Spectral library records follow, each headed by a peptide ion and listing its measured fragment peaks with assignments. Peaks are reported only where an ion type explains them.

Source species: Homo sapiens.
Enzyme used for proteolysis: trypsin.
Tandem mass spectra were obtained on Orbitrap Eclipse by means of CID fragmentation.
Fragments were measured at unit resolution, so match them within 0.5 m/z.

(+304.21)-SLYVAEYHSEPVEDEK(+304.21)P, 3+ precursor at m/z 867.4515
{548.37, 6} = y2
{634.61, 11} = b8(2+)
{677.52, 9} = y3
{733.62, 24} = b10-18(2+)
{742.68, 31} = b10(2+)
{829.58, 100} = b16(3+)
{838.42, 10} = b5
{839.48, 5} = b5 isotope
{840.57, 11} = b12(2+)
{962.67, 7} = b14(2+)
{967.50, 10} = b6
{968.51, 5} = b6 isotope
{1002.51, 5} = y6-18
{1027.18, 5} = b15(2+)
{1117.56, 18} = y7
{1118.55, 16} = y7 isotope
{1130.53, 8} = b7
Chance of being right: 0.99

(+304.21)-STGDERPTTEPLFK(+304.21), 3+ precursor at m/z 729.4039
{451.25, 5} = y1
{475.87, 5} = b6(2+)
{598.35, 3} = y2
{665.28, 52} = b4
{666.26, 23} = b4 isotope
{689.93, 21} = b10(2+)
{697.16, 10} = y9(2+)
{711.41, 4} = y3
{752.59, 9} = y10-18(2+)
{761.54, 100} = y10(2+)
{794.49, 4} = b5
{795.41, 2} = b5 isotope
{808.45, 14} = y4
{809.48, 6} = y4 isotope
{868.57, 4} = b13(2+)
{933.42, 2} = b6-17
{1236.58, 3} = y8
{1237.57, 2} = y8 isotope
Chance of being right: 0.99

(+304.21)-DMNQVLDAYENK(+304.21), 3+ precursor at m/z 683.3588
{446.77, 32} = b5(2+)
{451.38, 24} = y1
{452.31, 4} = y1 isotope
{503.36, 28} = b6(2+)
{548.33, 9} = y2-17
{560.88, 50} = b7(2+)
{565.37, 44} = y2
{566.37, 11} = y2 isotope
{596.31, 100} = b8(2+)
{665.31, 17} = b3
{666.28, 8} = b3 isotope
{694.41, 28} = y3
{695.42, 7} = y3 isotope
{742.54, 22} = b10(2+)
{793.37, 10} = b4
{839.47, 4} = y4-18
{840.48, 6} = y4-17
{857.45, 16} = y4
{858.44, 5} = y4 isotope
{892.49, 14} = b5
{893.48, 5} = b5 isotope
{1005.54, 11} = b6
{1043.48, 5} = y6
{1120.51, 8} = b7
{1191.59, 16} = b8
{1192.55, 5} = b8 isotope
Chance of being right: 0.99